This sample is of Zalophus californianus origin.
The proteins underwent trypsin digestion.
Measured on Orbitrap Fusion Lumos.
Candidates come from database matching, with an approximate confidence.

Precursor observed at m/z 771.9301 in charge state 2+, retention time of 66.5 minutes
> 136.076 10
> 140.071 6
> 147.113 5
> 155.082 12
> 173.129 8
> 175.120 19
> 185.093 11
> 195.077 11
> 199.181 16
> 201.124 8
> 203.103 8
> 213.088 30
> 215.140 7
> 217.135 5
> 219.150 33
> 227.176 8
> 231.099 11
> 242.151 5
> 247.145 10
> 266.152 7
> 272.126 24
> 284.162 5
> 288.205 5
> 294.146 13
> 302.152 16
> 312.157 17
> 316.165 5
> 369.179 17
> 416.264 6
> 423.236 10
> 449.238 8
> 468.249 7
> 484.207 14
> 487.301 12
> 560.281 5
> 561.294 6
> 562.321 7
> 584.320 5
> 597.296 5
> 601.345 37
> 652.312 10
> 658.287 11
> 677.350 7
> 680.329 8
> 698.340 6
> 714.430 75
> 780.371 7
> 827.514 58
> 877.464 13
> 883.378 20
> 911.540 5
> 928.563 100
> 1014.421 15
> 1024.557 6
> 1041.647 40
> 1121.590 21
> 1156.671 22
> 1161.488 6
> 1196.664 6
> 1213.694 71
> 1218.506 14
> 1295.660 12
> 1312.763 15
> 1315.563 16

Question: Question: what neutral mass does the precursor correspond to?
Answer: By the relation M = (m/z − 1.00728) × 2, M is 1541.846 Da.

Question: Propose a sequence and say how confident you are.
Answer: ETVGDLTILNAQLR - almost certain

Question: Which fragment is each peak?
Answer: 928.563 (y8); 714.430 (y6); 1213.694 (y11); 827.514 (y7); 1041.647 (y9); 601.345 (y5); 213.088 (b2-H2O); 272.126 (int(VGD)); 1156.671 (y10); 175.120 (y1); 312.157 (b3-H2O); 369.179 (b4-H2O); 199.181 (int(IL-CO)); 1312.763 (y12); 484.207 (b5-H2O); 487.301 (y4); 231.099 (b2); 203.103 (a2); 201.124 (int(TV)); 173.129 (int(TV-CO)); 227.176 (int(IL)); 215.140 (int(LT)); 698.340 (b7-H2O); 1196.664 (y11-NH3); 416.264 (y3); 288.205 (y2); 584.320 (y5-NH3); 242.151 (int(QL)); 911.540 (y8-NH3); 597.296 (b6-H2O)
Likely also present: FVSSPFSLDLSNTK, 2+, precursor 771.40. Ions: 147.113 (y1); 247.145 (b2); 449.238 (y4); 562.321 (y5); 677.350 (y6); 877.464 (y8); 1121.590 (y10); 1295.660 (y12)